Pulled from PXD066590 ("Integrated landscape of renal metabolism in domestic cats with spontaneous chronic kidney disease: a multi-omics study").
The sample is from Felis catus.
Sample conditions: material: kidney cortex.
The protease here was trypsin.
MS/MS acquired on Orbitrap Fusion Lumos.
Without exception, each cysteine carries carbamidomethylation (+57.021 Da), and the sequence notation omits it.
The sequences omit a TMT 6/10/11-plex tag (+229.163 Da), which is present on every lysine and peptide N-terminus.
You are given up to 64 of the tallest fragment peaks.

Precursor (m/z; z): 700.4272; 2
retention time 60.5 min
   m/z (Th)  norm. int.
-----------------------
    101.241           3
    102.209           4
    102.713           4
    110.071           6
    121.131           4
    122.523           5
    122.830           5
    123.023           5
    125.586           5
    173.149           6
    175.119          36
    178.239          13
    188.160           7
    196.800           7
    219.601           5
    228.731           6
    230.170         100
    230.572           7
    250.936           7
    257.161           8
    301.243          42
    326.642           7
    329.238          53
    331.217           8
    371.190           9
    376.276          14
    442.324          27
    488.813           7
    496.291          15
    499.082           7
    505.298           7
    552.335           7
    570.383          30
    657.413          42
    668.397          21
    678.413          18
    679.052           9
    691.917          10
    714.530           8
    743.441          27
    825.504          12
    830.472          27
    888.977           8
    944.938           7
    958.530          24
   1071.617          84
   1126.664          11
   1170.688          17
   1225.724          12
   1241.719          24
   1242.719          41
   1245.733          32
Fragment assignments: {"y1": 175.119, "y7": 743.441, "y8": 830.472, "y9": 958.530, "y10": 1071.617, "b1": 329.238, "b2": 442.324, "b3": 570.383, "b4": 657.413, "b6": 825.504, "b9": 1126.664, "b10": 1225.724, "y2-NH3": 257.161, "a1": 301.243, "prec-NH3++": 691.917, "int(PATT)": 371.190, "cleaved tag": 230.170}
Peptide: VLQSPATTVVR
How sure: very strong
Mods: only the fixed ones; Chemical formula: C59[13C]4H111N16[15N]O18; Calculated mass: 1398.8398 Da; Matched intensity: 61%; Bonds covered: 7 of 10; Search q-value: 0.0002; Organism: Felis catus; Measured neutral mass: 1398.840 Da; Order taken from the database: P5-A6, T7-V9